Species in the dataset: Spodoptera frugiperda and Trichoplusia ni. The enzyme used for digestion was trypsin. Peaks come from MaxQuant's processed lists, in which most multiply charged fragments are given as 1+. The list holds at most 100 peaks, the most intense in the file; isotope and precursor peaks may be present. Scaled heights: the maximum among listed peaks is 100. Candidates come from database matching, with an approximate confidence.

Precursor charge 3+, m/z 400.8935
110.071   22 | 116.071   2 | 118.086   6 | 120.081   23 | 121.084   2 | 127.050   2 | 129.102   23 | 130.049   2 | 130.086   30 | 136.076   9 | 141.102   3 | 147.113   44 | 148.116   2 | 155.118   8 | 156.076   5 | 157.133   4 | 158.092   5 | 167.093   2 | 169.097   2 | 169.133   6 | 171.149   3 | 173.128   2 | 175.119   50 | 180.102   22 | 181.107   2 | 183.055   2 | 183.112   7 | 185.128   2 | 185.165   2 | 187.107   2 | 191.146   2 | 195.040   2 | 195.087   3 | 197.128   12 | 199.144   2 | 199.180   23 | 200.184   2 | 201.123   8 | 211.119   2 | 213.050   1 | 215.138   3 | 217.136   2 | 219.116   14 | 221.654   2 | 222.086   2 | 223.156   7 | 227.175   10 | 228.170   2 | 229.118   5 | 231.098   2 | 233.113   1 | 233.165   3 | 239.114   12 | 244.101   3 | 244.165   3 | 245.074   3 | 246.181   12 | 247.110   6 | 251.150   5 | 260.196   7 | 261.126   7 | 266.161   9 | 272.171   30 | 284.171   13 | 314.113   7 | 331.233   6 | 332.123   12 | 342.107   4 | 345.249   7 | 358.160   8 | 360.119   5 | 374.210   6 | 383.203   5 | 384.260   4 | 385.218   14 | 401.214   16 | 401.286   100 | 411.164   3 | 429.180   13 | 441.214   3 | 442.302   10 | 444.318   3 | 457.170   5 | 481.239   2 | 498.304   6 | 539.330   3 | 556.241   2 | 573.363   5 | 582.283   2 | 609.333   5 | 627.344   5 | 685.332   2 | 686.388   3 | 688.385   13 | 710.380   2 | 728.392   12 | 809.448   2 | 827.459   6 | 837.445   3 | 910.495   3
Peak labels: 147.113 = y1, 284.171 = y2, 385.218 = y3, 498.304 = y4, 627.344 = y5, 728.392 = y6, 827.459 = y7, 227.175 = b2, 374.210 = b3, 129.102 = y1-H2O, 130.086 = y1-NH3, 266.161 = y2-H2O, 609.333 = y5-H2O, 710.380 = y6-H2O, 809.448 = y7-H2O, 910.495 = y8-CH4SO, 199.180 = a2, 481.239 = internal EITH, 110.071 = immonium H, 148.116 = y1 isotope, 200.184 = a2 isotope
Peptide call: LLM(+15.99)VTEITHK [0.99]
Mods: oxidation on M3
Precursor error: +0.2 ppm
Bonds covered: 8 of 9
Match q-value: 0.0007
Order taken from the database: none